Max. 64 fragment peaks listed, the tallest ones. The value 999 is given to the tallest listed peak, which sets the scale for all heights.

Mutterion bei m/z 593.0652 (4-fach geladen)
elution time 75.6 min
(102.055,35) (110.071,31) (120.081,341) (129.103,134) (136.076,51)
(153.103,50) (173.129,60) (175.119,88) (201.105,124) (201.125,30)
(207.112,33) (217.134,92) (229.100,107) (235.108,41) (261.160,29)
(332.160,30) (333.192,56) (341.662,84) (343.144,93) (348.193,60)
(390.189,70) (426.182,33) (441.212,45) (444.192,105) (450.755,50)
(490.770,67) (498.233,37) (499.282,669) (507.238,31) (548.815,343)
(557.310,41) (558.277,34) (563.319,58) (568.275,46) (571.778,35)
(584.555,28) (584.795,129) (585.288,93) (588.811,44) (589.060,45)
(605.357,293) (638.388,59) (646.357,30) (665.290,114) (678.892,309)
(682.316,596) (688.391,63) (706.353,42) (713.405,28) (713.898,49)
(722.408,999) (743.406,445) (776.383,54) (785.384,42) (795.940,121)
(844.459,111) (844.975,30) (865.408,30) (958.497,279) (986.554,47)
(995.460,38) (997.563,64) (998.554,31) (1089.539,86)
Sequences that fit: unknown
Neutral mass: 2368.232 Da

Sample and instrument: Recorded for this sample: material: tempeh; extract: SDS lysate, S-Trap tryptic peptides. Digestion protease: trypsin. The instrument was Orbitrap Exploris 480, and the fragmentation method was HCD.